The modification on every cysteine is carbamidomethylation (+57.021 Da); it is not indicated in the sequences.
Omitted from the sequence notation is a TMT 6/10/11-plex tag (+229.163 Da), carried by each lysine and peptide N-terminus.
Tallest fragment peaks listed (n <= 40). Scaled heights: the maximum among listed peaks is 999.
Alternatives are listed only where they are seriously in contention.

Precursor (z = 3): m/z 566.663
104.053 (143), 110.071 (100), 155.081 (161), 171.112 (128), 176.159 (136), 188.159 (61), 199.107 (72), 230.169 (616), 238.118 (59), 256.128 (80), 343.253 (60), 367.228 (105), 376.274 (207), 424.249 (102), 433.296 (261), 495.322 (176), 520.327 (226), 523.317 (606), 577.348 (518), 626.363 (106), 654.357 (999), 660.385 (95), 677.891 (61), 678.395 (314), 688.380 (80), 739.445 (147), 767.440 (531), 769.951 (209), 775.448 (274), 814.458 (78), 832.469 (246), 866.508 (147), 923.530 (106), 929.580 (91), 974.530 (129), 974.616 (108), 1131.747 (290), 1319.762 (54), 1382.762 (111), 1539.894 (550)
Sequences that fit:
1. HGVMLVGPTGSGK (99%)
Monoisotopic mass: 1696.9700 Da
Intensity explained: 77%
Protein: AAA+ ATPase domain-containing protein (NEMVEDRAFT_v1g175144, A7SWW2)
Order taken from the database: none
Ion assignments: y1 376.274, y2 433.296, y3 520.327, y4 577.348, y5 678.395, y6 775.448, y7 832.469, b1 367.228, b2 424.249, b3 523.317, b4 654.357, b5 767.440, b6 866.508, b7 923.530, y5-H2O 660.385, y7-H2O 814.458, a3 495.322, a4 626.363, a5 739.445, int. GP 155.081, int. PT-CO 171.112, int. PT 199.107, int. GPT-H2O 238.118, int. GPT 256.128, Imm-M 104.053, Imm-H 110.071, intact tag 230.169

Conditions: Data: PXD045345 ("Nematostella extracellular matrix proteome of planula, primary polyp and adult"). Sample organism: Nematostella vectensis. Conditions of this sample: material: decellularized mesoglea (extracellular matrix). Proteins were cut into peptides with trypsin. Measurements were performed with Q Exactive as the instrument.